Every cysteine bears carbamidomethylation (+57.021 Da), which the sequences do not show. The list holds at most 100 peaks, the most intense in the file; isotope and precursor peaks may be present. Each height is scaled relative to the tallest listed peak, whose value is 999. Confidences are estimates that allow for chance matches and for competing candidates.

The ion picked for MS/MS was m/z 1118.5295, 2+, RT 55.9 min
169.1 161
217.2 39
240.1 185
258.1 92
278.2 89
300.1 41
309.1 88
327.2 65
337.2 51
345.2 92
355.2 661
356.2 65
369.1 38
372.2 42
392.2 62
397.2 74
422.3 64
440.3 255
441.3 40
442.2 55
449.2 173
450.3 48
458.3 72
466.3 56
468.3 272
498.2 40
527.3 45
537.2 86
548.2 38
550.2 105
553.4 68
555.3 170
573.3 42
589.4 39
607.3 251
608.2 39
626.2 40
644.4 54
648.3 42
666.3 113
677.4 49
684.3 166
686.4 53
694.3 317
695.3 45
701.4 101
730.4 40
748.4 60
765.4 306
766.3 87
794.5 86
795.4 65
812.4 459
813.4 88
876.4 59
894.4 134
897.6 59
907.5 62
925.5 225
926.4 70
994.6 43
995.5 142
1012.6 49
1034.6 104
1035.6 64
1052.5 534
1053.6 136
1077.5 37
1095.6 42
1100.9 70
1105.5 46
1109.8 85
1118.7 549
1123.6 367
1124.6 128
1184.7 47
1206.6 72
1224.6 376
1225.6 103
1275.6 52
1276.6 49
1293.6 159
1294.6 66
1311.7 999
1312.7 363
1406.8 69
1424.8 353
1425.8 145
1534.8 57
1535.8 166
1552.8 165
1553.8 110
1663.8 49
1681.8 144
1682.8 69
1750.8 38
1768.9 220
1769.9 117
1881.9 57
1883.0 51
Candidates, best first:
1) PAADLSEQISTAGTEASGTGNMK - high, 99%
Formula: C90H150N26O38S
Calculated monoisotopic mass: 2235.0325 Da
Mass error: +5.3 ppm
Intensity explained: 81%
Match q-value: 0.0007
Specificity: one end was not made by the enzyme
Residues whose order the peaks leave open: P1-A2, G13-T14, M22-K23
Fragment assignments:
278.2  y2
392.2  y3
449.2  y4
550.2  y5
607.3  y6
694.3  y7
765.4  y8
894.4  y9
1052.5  y11
1123.6  y12
1224.6  y13
1311.7  y14
1424.8  y15
1552.8  y16
1681.8  y17
1768.9  y18
1881.9  y19
169.1  b2
240.1  b3
355.2  b4
468.3  b5
555.3  b6
684.3  b7
812.4  b8
925.5  b9
1012.6  b10
1184.7  b12
589.4  y6-H2O
677.4  y7-NH3
748.4  y8-NH3
876.4  y9-H2O
1105.5  y12-H2O
1206.6  y13-H2O
1293.6  y14-H2O
1406.8  y15-H2O
1534.8  y16-H2O
1535.8  y16-NH3
1663.8  y17-H2O
1750.8  y18-H2O
337.2  b4-H2O
537.2  b6-H2O
666.3  b7-H2O
794.5  b8-H2O
907.5  b9-H2O
994.6  b10-H2O
1095.6  b11-H2O
327.2  a4
440.3  a5
527.3  a6
897.6  a9
995.5  y10 or b10-NH3
1034.6  y21^2 or y11-H2O
1109.8  precursor-H2O^2
356.2  b4 iso1
608.2  y6 iso1
695.3  y7 iso1
766.3  y8 iso1
813.4  b8 iso1
926.4  b9 iso1
1053.6  y11 iso1
1124.6  y12 iso1
1225.6  y13 iso1
1312.7  y14 iso1
1425.8  y15 iso1
1553.8  y16 iso1
1682.8  y17 iso1
1883.0  y19 iso1

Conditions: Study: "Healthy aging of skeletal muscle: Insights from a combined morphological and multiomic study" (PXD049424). The sample was prepared from Homo sapiens. Sample details: material: skeletal muscle biopsy; clinical group: healthy (no neuromuscular disorder); extract: whole tissue protein lysate, tryptic digest. Digestion of the proteins employed trypsin. Acquisition: HCD on Orbitrap Fusion Lumos. Fragments were measured at unit resolution, so match them within 0.5 m/z.